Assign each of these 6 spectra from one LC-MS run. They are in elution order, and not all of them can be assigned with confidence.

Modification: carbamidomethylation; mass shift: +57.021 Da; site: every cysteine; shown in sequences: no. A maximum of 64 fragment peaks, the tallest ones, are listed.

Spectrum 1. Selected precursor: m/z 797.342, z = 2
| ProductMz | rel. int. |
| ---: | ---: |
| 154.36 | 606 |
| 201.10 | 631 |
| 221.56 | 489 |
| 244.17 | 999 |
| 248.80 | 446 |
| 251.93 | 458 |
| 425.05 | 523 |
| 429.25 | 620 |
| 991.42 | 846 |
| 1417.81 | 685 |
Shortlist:
* GGSQSWSSGESDGQPK, 0.60
Annotated peaks:
244.17: y2+
429.25: y4+
991.42: y10+

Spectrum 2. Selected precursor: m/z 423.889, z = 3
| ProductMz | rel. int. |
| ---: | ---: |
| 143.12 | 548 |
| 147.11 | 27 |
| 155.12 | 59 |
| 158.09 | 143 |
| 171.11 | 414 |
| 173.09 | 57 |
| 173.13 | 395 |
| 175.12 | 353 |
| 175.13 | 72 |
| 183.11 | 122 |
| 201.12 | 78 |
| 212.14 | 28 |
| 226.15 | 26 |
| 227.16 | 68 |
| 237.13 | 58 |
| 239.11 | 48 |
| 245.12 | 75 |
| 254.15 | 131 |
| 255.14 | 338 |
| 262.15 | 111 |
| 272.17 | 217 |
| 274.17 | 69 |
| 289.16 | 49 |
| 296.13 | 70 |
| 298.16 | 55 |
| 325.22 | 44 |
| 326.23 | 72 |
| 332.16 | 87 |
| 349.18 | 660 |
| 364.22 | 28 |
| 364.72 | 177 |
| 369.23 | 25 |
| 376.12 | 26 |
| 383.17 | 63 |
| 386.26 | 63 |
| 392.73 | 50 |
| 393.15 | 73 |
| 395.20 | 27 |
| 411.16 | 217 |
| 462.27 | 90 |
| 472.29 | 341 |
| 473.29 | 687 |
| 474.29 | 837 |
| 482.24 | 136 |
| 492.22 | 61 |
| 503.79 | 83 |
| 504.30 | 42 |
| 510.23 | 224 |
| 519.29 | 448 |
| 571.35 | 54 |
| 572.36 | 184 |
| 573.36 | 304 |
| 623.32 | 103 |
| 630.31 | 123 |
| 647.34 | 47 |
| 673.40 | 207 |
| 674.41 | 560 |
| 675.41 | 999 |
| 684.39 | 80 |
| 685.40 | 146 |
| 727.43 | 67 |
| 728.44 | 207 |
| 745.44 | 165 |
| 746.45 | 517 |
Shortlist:
* DGTHVLQGLSSR, 0.99
Calculated mass: 1268.6473 Da
Protein's organism: Homo sapiens
Annotated peaks:
158.09: y1-NH3+
175.12: y1+
245.12: y2-NH3+
262.15: y2+
296.13: internal GTH
332.16: y3-NH3+
349.18: y3+
383.17: a4+
393.15: b4-H2O+
395.20: internal GTHV
411.16: b4+
462.27: y4+
482.24: a5+
492.22: b5-H2O+
510.23: b5+
519.29: y5+
623.32: b6+
647.34: y6+

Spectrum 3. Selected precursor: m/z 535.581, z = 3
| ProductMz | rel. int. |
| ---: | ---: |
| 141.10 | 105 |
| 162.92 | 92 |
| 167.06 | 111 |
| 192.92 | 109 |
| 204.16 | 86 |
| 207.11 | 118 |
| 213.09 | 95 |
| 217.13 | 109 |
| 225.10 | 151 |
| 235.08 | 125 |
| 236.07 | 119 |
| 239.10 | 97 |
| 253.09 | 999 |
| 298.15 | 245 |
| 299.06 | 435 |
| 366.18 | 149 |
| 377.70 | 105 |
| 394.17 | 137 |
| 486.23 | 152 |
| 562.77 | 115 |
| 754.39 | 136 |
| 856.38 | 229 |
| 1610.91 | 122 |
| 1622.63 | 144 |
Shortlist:
* DHLDPASDVRDDHL, 0.90
Calculated mass: 1603.7227 Da
Protein's organism: Homo sapiens
Annotated peaks:
213.09: internal DP
225.10: a2+
235.08: b2-H2O+
253.09: b2+
366.18: b3+
377.70: y6++
486.23: internal DVRD
562.77: y10++
754.39: y6+

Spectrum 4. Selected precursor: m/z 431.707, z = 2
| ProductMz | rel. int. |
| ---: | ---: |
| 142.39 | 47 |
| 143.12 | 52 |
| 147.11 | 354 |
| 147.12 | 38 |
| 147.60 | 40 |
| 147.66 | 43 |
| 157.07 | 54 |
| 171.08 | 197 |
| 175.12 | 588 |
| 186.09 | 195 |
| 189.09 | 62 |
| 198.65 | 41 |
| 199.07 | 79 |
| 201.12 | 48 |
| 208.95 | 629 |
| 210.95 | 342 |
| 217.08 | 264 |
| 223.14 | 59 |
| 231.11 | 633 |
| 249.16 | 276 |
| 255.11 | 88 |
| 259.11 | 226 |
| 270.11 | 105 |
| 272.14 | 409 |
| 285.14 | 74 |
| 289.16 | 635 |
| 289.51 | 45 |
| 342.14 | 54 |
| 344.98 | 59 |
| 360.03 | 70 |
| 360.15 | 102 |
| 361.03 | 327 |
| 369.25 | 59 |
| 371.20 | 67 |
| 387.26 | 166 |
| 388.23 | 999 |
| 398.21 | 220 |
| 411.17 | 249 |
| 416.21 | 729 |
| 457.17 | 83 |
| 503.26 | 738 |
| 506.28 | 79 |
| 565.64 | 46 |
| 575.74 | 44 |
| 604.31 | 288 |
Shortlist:
* (-17.03)-QFTDVNR, 0.99
Calculated mass: 861.3981 Da
Protein's organism: Homo sapiens
Annotated peaks:
175.12: y1+
189.09: internal TD-CO
199.07: internal TD-H2O
217.08: internal TD
231.11: a2+
259.11: b2+
272.14: y2-NH3+
289.16: y2+
342.14: b3-H2O+
360.15: b3+
371.20: y3-NH3+
388.23: y3+
457.17: b4-H2O+
503.26: y4+
604.31: y5+

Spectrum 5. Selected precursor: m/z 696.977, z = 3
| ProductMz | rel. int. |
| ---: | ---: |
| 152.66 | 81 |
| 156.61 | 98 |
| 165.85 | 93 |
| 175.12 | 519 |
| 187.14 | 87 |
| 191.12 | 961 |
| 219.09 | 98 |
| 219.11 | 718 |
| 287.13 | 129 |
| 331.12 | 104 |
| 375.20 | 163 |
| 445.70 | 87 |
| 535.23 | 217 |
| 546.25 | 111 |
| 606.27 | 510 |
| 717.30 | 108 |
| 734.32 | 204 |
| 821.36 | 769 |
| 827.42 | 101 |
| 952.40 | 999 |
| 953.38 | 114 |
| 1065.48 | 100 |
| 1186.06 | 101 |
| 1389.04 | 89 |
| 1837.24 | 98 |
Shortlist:
* AFVDSGAQM(+15.99)TIMSQACAER, 0.99
Calculated mass: 2087.9074 Da
Annotated peaks:
175.12: y1+
191.12: a2+
219.11: b2+
287.13: y2-NH3+
331.12: internal DSGA
375.20: y3+
535.23: y4+
606.27: y5+
717.30: y6-NH3+
734.32: y6+
821.36: y7+
952.40: y8+
1065.48: y9+

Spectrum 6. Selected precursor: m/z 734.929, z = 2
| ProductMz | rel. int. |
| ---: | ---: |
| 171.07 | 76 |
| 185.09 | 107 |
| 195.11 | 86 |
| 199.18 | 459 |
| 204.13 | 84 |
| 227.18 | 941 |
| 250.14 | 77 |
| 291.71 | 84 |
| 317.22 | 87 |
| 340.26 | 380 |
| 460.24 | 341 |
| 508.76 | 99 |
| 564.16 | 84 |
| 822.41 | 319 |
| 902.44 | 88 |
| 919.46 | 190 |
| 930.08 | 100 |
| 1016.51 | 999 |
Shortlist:
* LLLLPPPSASSAFR, 0.90
Calculated mass: 1467.8449 Da
Protein's organism: Homo sapiens
Annotated peaks:
185.09: internal PS
195.11: internal PP
199.18: a2+
227.18: b2+
340.26: b3+
460.24: y9++
508.76: y10++
822.41: y8+
902.44: y9-NH3+
919.46: y9+
1016.51: y10+

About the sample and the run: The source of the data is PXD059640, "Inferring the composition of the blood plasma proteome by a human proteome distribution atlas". The sample is from Homo sapiens. Protease: trypsin. Acquisition: HCD on Q Exactive.